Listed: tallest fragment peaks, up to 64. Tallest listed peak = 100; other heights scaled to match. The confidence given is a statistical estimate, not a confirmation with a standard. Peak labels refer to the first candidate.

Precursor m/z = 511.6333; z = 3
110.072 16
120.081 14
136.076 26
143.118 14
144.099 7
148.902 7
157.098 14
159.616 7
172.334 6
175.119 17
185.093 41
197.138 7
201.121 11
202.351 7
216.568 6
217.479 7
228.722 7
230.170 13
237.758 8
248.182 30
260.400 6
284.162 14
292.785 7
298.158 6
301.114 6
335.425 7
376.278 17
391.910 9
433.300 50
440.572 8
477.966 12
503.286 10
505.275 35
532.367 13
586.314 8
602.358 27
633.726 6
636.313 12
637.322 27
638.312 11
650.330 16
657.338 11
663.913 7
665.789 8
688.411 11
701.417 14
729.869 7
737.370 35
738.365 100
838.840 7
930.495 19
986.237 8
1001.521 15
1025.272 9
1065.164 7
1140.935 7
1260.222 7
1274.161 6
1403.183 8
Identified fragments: y1 (376.278), y2 (433.300), y3 (532.367), b2 (503.286), b3 (602.358), b4 (701.417), b7 (930.495), b8 (1001.521), cleaved tag (230.170)
Potential peptides: {"(tmt)-C(pam)VVVGDGAVGK(tmt)": "confident, 99%"}
Modified residues: a TMT 6/10/11-plex tag on the N-terminus, propionamide on C1 and a TMT 6/10/11-plex tag on K11; Formula: C61[13C]8H119N15[15N]2O19S; Monoisotopic mass: 1531.8798 Da; Mass error: -1.1 ppm; Precursor neutral mass: 1531.878 Da; Residues the ladder does not order: C1-V2, G5-G7

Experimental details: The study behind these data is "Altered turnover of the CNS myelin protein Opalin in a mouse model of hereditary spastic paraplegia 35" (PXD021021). The analysed material came from Mus musculus. The study asks how loss of fatty acid 2-hydroxylase (FA2H), the cause of spastic paraplegia 35, changes the protein make-up of central nervous system myelin. Brain myelin from wild-type and FA2H knockout mice aged 6, 13 and 17 months was compared by TMT-labelled quantitative proteomics. Myelin purified from brain by sucrose gradient; acetone precipitation, DTT reduction, acrylamide alkylation, trypsin digestion, TMTsixplex labelling, OFFGEL fractionation (12 fractions), StageTip desalting; Easy-nLC C18 60 min gradient, Orbitrap Velos HCD top10. Experimental condition: material: brain myelin; mixed conditions: wild type and FA2H knockout at 6, 13 and 17 months. The proteins were cleaved with trypsin. The mass spectrometer was LTQ Orbitrap Velos. Fragment m/z values are singly charged equivalents where a charge could be assigned, and as recorded otherwise.